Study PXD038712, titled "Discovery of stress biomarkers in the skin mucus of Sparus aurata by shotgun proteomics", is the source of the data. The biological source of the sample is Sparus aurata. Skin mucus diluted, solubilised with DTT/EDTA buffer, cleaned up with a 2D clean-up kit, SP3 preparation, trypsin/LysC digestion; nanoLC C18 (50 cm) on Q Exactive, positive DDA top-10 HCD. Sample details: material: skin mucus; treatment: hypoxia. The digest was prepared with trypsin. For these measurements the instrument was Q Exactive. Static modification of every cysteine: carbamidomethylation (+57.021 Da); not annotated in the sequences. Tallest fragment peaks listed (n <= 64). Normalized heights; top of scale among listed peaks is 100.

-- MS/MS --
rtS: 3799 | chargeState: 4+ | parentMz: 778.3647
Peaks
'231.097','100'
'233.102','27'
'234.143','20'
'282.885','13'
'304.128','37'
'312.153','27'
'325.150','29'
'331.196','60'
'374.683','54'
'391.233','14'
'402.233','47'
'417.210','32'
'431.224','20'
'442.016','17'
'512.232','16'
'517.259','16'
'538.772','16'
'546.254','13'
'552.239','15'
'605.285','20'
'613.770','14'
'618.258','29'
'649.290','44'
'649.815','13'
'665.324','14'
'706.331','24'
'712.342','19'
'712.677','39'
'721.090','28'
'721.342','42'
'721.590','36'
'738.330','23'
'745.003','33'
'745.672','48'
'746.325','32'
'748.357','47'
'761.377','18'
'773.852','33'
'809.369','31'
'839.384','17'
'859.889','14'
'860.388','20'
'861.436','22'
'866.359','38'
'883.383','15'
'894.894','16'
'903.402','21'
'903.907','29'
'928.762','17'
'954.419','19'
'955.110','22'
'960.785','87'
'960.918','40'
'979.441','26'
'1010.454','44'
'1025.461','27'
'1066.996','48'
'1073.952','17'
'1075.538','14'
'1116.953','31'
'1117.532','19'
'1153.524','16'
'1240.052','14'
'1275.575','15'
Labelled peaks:
- y2 +SK, 234.143
- y3 +P, 331.196
- y4 +A, 402.233
- y5 +D, 517.259
- y7 +ND, 746.325
- y8 +H, 883.383
- y9 +A, 954.419
- y10 +A, 1025.461
- y11 +Q, 1153.524
- y14²⁺ +ANH, 738.330
- y15²⁺ +A, 773.852
- y16²⁺ +A, 809.369
- y17²⁺ +T, 859.889
- y18²⁺ +S, 903.402
- y19²⁺ +D, 960.918
- y20²⁺ +V, 1010.454
- y21²⁺ +L, 1066.996
- y28³⁺, 960.785
- b2 +TE, 231.097
- y8-NH3, 866.359
- y18-NH3²⁺, 894.894
- internal PVD, 312.153
- internal PVDEA, 512.232
- internal PVDEAH, 649.290
- y17²⁺+i, 860.388
- y18²⁺+i, 903.907
Possible peptides:
#1 TEPVDEAHVLVDSTAAANHQAAHNDDAPSK [almost certain, 99%]
Modified residues: none
Calculated monoisotopic mass: 3109.4337 Da
Error: -1.3 ppm
Protein: Kinectin 1 (KTN1, A0A671USX8)
Order not fixed by the main ion series: T1-E2, P3-V9, A17-H19, N24-D25, S29-K30